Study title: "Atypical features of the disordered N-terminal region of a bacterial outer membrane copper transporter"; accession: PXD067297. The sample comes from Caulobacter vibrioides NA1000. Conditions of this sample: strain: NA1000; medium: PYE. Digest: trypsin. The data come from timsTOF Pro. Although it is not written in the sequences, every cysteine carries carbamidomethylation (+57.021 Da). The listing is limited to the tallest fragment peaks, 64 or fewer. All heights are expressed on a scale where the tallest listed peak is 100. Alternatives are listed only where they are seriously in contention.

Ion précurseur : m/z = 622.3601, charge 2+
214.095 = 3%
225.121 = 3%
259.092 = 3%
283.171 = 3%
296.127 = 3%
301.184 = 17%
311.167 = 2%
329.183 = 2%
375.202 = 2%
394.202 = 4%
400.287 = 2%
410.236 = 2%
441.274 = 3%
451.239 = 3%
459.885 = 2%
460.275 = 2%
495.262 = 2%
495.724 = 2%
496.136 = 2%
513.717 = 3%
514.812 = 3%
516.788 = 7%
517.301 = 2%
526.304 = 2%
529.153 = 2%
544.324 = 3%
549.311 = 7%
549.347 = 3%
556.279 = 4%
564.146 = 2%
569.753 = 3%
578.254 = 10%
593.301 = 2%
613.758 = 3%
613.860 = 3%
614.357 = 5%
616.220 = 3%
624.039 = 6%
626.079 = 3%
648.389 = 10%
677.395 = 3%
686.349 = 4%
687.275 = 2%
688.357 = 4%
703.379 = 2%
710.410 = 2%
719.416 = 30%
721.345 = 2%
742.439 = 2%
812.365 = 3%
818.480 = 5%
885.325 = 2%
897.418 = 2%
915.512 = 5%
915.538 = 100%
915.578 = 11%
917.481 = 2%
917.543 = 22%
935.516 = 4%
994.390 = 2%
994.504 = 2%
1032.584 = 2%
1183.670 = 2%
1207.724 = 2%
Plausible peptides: {"ASGLPVAVGFGIR": 0.99}
Chemical formula: C57H94N16O15 | Error: -2.3 ppm | Protein's organism: Caulobacter vibrioides | Measured neutral mass: 1242.706 Da
Fragment assignments: y(5) 549.31, y(6) 648.39, y(7) 719.42, y(8) 818.48, y(9) 915.54, y(10) 2+ 514.81, b(4) 329.18, b(4)-H2O 311.17, b(8)-H2O 677.40, a(4) 301.18, AVGF internal 375.20